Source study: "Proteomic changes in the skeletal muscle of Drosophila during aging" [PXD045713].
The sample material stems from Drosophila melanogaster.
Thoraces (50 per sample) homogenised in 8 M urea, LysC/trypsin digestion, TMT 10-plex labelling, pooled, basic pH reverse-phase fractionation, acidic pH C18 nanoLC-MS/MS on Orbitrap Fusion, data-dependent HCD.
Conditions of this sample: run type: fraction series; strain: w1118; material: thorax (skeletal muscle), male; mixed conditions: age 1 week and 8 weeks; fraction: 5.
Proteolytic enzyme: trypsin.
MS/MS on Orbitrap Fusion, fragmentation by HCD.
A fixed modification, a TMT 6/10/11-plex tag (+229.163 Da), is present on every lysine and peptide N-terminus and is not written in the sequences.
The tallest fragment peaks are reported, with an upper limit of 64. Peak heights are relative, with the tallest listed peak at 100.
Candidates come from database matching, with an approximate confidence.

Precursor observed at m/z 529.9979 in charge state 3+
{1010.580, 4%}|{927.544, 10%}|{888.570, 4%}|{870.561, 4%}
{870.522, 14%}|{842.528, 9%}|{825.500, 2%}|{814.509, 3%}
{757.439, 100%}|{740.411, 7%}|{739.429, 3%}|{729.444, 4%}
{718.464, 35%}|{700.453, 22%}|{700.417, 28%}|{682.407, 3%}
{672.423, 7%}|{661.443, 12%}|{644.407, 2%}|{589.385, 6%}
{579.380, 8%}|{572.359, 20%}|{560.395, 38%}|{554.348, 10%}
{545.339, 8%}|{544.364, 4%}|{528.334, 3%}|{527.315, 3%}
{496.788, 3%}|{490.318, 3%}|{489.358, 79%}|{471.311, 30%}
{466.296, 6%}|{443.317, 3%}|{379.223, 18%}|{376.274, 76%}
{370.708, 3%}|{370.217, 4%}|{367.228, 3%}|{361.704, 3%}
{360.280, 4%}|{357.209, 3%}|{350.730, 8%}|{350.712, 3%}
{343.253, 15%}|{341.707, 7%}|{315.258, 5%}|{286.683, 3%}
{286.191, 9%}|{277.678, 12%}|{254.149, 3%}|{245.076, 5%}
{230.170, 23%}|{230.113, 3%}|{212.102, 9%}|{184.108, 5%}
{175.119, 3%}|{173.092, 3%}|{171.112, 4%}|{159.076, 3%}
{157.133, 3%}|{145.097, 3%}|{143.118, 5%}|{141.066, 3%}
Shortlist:
#1 LQTQGLGTALK	very high
PTMs: only the fixed ones
Precursor error: -2.7 ppm
Backbone bonds with an ion: 10 of 10
Protein: Ero1-like protein (Ero1L, Q9V3A6)
Position in protein: 414-424
Species: Drosophila melanogaster
Measured neutral mass: 1586.972 Da
Labelled peaks: y1 376.27 | y2 489.36 | y3 560.40 | y4 661.44 | y5 718.46 | y7 888.57 | b1 343.25 | b2 471.31 | b3 572.36 | b4 700.42 | b5 757.44 | b6 870.52 | b7 927.54 | y5-H2O 700.45 | y5-H2O++ 350.73 | y7-H2O 870.56 | b3-H2O 554.35 | b4-H2O 682.41 | b5-H2O 739.43 | b5-NH3 740.41 | b8-H2O 1010.58 | a1 315.26 | a2 443.32 | a3 544.36 | a4 672.42 | a5 729.44 | a6 842.53 | internal-GT-H2O 141.07 | internal-GL-CO 143.12 | internal-TA-CO 145.10 | internal-GT 159.08 | internal-GL 171.11 | internal-TA 173.09 | internal-QT-H2O 212.10 | internal-QT 230.11 | cleaved tag 230.17